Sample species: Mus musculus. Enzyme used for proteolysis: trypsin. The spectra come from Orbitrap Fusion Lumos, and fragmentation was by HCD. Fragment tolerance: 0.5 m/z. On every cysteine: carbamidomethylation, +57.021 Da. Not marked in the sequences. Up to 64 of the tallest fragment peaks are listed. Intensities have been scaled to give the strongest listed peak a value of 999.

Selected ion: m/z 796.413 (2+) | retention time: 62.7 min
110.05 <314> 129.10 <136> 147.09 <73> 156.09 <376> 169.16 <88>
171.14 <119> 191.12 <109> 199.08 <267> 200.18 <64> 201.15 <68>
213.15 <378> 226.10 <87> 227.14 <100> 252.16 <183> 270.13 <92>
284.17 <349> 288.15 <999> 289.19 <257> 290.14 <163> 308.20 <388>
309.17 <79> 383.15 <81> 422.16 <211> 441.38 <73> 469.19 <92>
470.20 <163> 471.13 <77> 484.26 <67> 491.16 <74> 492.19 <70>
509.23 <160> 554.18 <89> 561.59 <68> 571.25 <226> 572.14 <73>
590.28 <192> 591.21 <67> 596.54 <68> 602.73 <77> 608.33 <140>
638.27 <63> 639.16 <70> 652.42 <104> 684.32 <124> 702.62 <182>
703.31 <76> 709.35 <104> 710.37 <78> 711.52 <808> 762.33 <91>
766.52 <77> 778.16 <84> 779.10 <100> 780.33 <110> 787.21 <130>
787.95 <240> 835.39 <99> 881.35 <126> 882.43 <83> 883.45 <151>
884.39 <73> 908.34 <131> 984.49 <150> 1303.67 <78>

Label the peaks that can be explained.
- 156.09: y1
- 213.15: y2
- 284.17: y3
- 383.15: y4
- 470.20: y5
- 571.25: y6
- 684.32: y7
- 883.45: y9
- 984.49: y10
- 711.52: y14++
- 171.14: b2
- 308.20: b3
- 422.16: b4
- 509.23: b5
- 608.33: b6
- 709.35: b7
- 780.33: b8
- 908.34: b9
- 491.16: b5-H2O
- 590.28: b6-H2O
- 762.33: b8-H2O
- 787.21: parent-H2O++
- 110.05: Imm-H
- 572.14: y6 iso1
- 884.39: y9 iso1

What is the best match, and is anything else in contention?
AVHNSVTAQLTSVAGH (secure)

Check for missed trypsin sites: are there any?
No missed sites.

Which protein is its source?
Zinc finger CCHC domain-containing protein 3 (Zcchc3, Q8BPK2), residues 385 to 400.

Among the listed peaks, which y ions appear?
y1, y2, y3, y4, y5, y6, y7, y9, y10 and y14.